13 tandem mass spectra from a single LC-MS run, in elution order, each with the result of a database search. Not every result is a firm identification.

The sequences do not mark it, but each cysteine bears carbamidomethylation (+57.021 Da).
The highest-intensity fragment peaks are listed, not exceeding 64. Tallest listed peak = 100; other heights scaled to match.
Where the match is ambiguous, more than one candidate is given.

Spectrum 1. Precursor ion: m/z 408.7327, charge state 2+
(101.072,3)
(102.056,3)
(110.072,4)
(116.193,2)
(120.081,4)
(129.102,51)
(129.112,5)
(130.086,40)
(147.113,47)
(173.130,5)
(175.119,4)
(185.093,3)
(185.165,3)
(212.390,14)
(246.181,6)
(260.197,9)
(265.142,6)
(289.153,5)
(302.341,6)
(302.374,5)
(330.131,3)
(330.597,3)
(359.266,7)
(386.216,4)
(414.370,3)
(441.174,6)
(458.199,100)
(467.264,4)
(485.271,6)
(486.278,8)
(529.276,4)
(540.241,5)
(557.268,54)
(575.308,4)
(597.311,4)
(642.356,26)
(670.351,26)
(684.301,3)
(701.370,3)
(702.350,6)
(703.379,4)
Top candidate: (fo)-RGTDVLK
Est. probability: 65%
Other possibilities: RGT(fo)DVLK [15%]
Observed mass: 815.451 Da
Marked peaks (best match): y(1)+ at 147.113; y(2)+ at 260.197; y(3)+ at 359.266; b(4)+ at 458.199; b(5)+ at 557.268; b(6)+ at 670.351; y(1)-H2O+ at 129.102; y(1)-NH3+ at 130.086; b(4)-NH3+ at 441.174; b(5)-NH3+ at 540.241; a(5)+ at 529.276; a(6)+ at 642.356; imm. R at 129.112

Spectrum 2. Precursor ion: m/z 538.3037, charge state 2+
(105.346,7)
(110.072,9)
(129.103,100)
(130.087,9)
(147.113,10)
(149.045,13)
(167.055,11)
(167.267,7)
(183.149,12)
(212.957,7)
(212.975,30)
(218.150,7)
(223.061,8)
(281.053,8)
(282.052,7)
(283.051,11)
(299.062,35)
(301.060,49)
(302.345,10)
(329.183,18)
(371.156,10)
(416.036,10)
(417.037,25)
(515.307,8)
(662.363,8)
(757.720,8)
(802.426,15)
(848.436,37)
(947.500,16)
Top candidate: KVDATTIT(fo)AK
Est. probability: 45%
Other possibilities: KVDAT(fo)TITAK [20%]; KVDATT(fo)ITAK [20%]
Observed mass: 1074.593 Da
Marked peaks (best match): y(1)+ at 147.113; y(2)+ at 218.150; y(8)+ at 848.436; y(9)+ at 947.500; y(1)-H2O+ at 129.103; y(1)-NH3+ at 130.087; y(3)-H2O+ at 329.183

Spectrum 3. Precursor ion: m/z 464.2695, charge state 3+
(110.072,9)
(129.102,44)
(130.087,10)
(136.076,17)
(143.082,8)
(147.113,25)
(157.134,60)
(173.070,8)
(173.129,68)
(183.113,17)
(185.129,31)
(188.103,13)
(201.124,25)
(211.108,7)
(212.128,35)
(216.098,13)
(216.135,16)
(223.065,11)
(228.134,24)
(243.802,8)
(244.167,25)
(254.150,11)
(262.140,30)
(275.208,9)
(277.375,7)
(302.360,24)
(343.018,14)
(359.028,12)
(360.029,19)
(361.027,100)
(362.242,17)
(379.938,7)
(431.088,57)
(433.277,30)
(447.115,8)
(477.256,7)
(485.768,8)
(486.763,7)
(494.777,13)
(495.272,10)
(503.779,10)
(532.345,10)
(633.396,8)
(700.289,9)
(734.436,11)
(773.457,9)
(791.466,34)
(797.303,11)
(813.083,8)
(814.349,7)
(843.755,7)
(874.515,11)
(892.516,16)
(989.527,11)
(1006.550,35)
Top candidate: LASINTGTTVASKK
Est. probability: 99%
Monoisotopic mass: 1389.7827 Da | Bonds covered: 11 of 13 | Observed mass: 1389.787 Da
Marked peaks: y(1)+ at 147.113; y(2)+ at 275.208; y(3)+ at 362.242; y(4)+ at 433.277; y(5)+ at 532.345; y(6)+ at 633.396; y(7)+ at 734.436; y(8)+ at 791.466; y(9)+ at 892.516; y(10)+ at 1006.550; y(10)++ at 503.779; b(2)+ at 185.129; y(1)-H2O+ at 129.102; y(1)-NH3+ at 130.087; y(8)-H2O+ at 773.457; y(9)-H2O+ at 874.515; y(10)-NH3+ at 989.527; y(10)-H2O++ at 494.777; y(10)-NH3++ at 495.272; b(3)-H2O+ at 254.150; a(2)+ at 157.134; a(3)+ at 244.167

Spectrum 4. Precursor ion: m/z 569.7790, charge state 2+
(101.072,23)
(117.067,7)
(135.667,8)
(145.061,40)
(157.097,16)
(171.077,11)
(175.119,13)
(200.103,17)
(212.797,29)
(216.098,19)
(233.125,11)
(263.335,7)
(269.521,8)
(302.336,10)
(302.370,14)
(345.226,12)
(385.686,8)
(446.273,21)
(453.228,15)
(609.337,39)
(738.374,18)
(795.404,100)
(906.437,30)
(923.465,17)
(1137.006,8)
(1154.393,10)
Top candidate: SGAQGEYTGLR
Est. probability: 99%
Monoisotopic mass: 1137.5415 Da | Bonds covered: 8 of 10 | Observed mass: 1137.543 Da
Marked peaks: y(1)+ at 175.119; y(3)+ at 345.226; y(4)+ at 446.273; y(5)+ at 609.337; y(6)+ at 738.374; y(7)+ at 795.404; y(8)+ at 923.465; b(2)+ at 145.061; b(3)+ at 216.098; y(8)-NH3+ at 906.437; y(8)-H2O++ at 453.228; a(2)+ at 117.067; int. AQ at 200.103; imm. Q at 101.072

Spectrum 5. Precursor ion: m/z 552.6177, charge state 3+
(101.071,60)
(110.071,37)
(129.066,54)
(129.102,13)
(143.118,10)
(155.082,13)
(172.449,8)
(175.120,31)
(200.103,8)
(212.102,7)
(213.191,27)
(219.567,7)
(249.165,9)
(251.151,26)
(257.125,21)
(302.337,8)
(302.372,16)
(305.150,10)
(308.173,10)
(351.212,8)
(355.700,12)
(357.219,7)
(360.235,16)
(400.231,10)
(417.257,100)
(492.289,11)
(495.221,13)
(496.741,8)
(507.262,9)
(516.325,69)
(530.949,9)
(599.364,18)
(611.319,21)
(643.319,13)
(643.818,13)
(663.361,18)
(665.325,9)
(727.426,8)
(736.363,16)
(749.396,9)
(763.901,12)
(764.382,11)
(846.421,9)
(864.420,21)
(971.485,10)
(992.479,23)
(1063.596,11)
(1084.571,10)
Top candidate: GAAGIHLEDQM(ox)VGGKR with an M+1 precursor
Est. probability: 99%
Monoisotopic mass: 1653.8257 Da | Bonds covered: 12 of 15 | Observed mass: 1654.831 Da (M+1 peak)
Marked peaks: y(1)+ at 175.120; y(3)+ at 360.235; y(4)+ at 417.257; y(5)+ at 516.325; y(6)+ at 663.361; y(11)++ at 643.319; b(2)+ at 129.066; b(3)+ at 200.103; b(4)+ at 257.125; b(6)+ at 507.262; b(8)+ at 749.396; b(9)+ at 864.420; b(10)+ at 992.479; b(10)++ at 496.741; y(4)-NH3+ at 400.231; y(6)-CH4SO+ at 599.364; y(7)-CH4SO+ at 727.426; y(9)-CH4SO+ at 971.485; y(10)-CH4SO+ at 1084.571; y(11)-CH4SO++ at 611.319; a(2)+ at 101.071; parent-CH4SO+++ at 530.949; int. IH at 251.151; int. GIH at 308.173; int. HLED at 495.221; imm. H at 110.071; y(11)++ M+1 at 643.818

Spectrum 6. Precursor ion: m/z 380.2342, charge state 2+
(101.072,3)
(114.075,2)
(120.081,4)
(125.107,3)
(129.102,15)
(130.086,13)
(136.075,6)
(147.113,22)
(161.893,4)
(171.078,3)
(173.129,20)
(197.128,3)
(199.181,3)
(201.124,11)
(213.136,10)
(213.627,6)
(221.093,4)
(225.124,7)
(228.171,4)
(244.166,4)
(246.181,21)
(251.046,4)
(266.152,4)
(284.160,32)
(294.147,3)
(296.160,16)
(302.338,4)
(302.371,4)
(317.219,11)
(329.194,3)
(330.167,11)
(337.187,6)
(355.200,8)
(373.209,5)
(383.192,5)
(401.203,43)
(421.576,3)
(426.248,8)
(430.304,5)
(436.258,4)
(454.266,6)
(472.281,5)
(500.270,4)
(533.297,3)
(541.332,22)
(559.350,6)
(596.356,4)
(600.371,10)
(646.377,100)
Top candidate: IST(fo)LAVK
Est. probability: 90%
Monoisotopic mass: 758.4538 Da | Bonds covered: 6 of 6 | Observed mass: 758.454 Da
Marked peaks: y(1)+ at 147.113; y(2)+ at 246.181; y(3)+ at 317.219; y(4)+ at 430.304; y(5)+ at 559.350; y(6)+ at 646.377; b(2)+ at 201.124; b(3)+ at 330.167; y(1)-H2O+ at 129.102; y(1)-NH3+ at 130.086; y(2)-H2O+ at 228.171; y(5)-H2O+ at 541.332; a(2)+ at 173.129; int. ST(fo)LA at 401.203

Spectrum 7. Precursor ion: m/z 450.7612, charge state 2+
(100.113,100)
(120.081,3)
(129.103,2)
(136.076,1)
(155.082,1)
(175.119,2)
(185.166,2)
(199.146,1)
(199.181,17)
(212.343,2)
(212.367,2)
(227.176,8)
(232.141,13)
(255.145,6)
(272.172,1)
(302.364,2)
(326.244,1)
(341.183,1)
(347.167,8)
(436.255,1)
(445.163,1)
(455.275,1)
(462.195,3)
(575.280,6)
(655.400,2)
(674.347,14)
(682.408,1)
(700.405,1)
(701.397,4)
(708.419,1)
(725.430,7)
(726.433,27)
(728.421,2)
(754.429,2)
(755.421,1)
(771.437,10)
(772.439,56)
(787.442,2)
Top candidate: IIVLDN(deam)GR
Est. probability: 99%
Monoisotopic mass: 899.5076 Da | Bonds covered: 6 of 7 | Observed mass: 899.508 Da
Marked peaks: y(1)+ at 175.119; y(2)+ at 232.141; y(3)+ at 347.167; y(4)+ at 462.195; y(5)+ at 575.280; y(6)+ at 674.347; b(2)+ at 227.176; b(3)+ at 326.244; a(2)+ at 199.181

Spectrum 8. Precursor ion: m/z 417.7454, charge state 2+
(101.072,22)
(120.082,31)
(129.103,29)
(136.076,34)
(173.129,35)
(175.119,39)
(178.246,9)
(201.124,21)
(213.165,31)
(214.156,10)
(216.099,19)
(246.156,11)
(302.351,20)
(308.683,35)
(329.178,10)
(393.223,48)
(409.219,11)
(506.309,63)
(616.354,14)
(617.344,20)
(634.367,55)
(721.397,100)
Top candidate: LSQLFAR
Est. probability: 99%
Monoisotopic mass: 833.4759 Da | Bonds covered: 6 of 6 | Observed mass: 833.476 Da
Marked peaks: y(1)+ at 175.119; y(2)+ at 246.156; y(3)+ at 393.223; y(4)+ at 506.309; y(5)+ at 634.367; y(6)+ at 721.397; b(2)+ at 201.124; b(3)+ at 329.178; y(5)-NH3+ at 617.344; a(2)+ at 173.129; int. SQ at 216.099; imm. Q at 101.072; imm. F at 120.082

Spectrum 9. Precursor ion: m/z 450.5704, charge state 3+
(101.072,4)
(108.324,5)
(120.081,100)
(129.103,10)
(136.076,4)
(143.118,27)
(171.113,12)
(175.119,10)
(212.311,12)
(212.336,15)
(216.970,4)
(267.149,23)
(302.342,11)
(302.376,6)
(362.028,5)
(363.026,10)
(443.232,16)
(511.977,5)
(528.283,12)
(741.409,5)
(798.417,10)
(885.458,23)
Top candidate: FFGLSGTNHTIR
Est. probability: 90%
Monoisotopic mass: 1348.6888 Da | Bonds covered: 5 of 11 | Observed mass: 1348.689 Da
Marked peaks: y(1)+ at 175.119; y(6)+ at 741.409; y(7)+ at 798.417; y(8)+ at 885.458; y(8)++ at 443.232; y(10)++ at 528.283; a(2)+ at 267.149; int. GL-CO at 143.118; int. GL at 171.113; imm. F at 120.081

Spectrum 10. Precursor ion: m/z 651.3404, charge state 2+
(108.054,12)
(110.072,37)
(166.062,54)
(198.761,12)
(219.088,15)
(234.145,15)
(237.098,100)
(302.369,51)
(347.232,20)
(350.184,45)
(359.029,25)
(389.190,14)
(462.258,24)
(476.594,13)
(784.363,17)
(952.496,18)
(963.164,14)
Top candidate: (fo)-HALIVYDDLSK
Est. probability: 90%
Monoisotopic mass: 1300.6663 Da | Bonds covered: 6 of 10 | Observed mass: 1300.666 Da
Marked peaks: y(2)+ at 234.145; y(3)+ at 347.232; y(4)+ at 462.258; y(8)+ at 952.496; b(1)+ at 166.062; b(2)+ at 237.098; b(3)+ at 350.184; b(2)-H2O+ at 219.088; imm. H at 110.072

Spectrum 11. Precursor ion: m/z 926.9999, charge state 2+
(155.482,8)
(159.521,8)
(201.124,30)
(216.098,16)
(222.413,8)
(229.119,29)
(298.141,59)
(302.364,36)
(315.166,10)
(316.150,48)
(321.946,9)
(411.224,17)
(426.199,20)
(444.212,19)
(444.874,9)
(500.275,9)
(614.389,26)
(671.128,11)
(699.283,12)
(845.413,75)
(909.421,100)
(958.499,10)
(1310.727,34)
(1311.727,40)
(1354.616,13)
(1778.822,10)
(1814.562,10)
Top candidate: (fo)-SLSQVPEDEILPELKK
Est. probability: 30%
Other possibilities: S(fo)LSQVPEDEILPELKK [5%]
Observed mass: 1851.985 Da
Marked peaks (best match): y(5)+ at 614.389; y(11)+ at 1310.727; b(2)+ at 229.119; b(3)+ at 316.150; b(4)+ at 444.212; b(3)-H2O+ at 298.141; b(4)-H2O+ at 426.199; a(2)+ at 201.124; int. SQV at 315.166; y(11)+ M+1 at 1311.727

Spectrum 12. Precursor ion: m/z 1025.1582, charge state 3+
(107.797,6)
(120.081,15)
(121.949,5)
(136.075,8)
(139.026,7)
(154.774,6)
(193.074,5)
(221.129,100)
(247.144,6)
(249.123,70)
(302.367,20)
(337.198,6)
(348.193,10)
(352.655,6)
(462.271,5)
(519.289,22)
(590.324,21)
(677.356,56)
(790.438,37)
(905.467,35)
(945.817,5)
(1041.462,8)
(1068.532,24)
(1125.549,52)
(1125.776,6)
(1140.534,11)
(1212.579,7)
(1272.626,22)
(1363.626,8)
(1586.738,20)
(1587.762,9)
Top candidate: TFVGDLTM(ox)AHEGIVGGAEFGYDISAGSISR
Est. probability: 90%
Monoisotopic mass: 3072.4499 Da | Bonds covered: 12 of 29 | Observed mass: 3072.453 Da
Marked peaks: y(4)+ at 462.271; y(5)+ at 519.289; y(6)+ at 590.324; y(7)+ at 677.356; y(8)+ at 790.438; y(9)+ at 905.467; y(10)+ at 1068.532; y(11)+ at 1125.549; y(12)+ at 1272.626; y(16)+ at 1586.738; y(27)++ at 1363.626; b(2)+ at 249.123; b(3)+ at 348.193; y(24)-NH3++ at 1212.579; a(2)+ at 221.129; int. FV at 247.144; imm. F at 120.081; imm. Y at 136.075

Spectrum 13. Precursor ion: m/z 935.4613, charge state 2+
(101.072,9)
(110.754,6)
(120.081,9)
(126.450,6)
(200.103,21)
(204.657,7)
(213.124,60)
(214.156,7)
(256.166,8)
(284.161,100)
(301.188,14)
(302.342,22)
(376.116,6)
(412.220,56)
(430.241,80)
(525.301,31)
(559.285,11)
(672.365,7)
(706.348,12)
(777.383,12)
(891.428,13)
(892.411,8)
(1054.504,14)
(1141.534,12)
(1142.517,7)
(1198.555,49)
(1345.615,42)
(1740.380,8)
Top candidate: (fo)-LAAQIFGSYNAFEPASR
Est. probability: 90%
Monoisotopic mass: 1868.9057 Da | Bonds covered: 12 of 16 | Observed mass: 1868.908 Da
Marked peaks: y(4)+ at 430.241; y(5)+ at 559.285; y(6)+ at 706.348; y(7)+ at 777.383; y(8)+ at 891.428; y(9)+ at 1054.504; y(10)+ at 1141.534; y(11)+ at 1198.555; y(12)+ at 1345.615; b(2)+ at 213.124; b(3)+ at 284.161; b(4)+ at 412.220; b(5)+ at 525.301; b(6)+ at 672.365; a(3)+ at 256.166; int. AQ at 200.103; imm. Q at 101.072; imm. F at 120.081

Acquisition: The sample was prepared from Saccharomyces cerevisiae. Mitochondria (1 mg) isolated by differential centrifugation, solubilised in 1% digitonin, separated by blue native gradient PAGE, cryo-sliced (300 µm); slices digested and analysed by LC-MS/MS on an Orbitrap Exploris 480. Sample conditions: material: isolated mitochondria; extract: digitonin-solubilised protein complexes, blue native gel slice; fraction: gel slice 113. The protein sample was treated with trypsin for digestion. The instrument used was Orbitrap Exploris 480.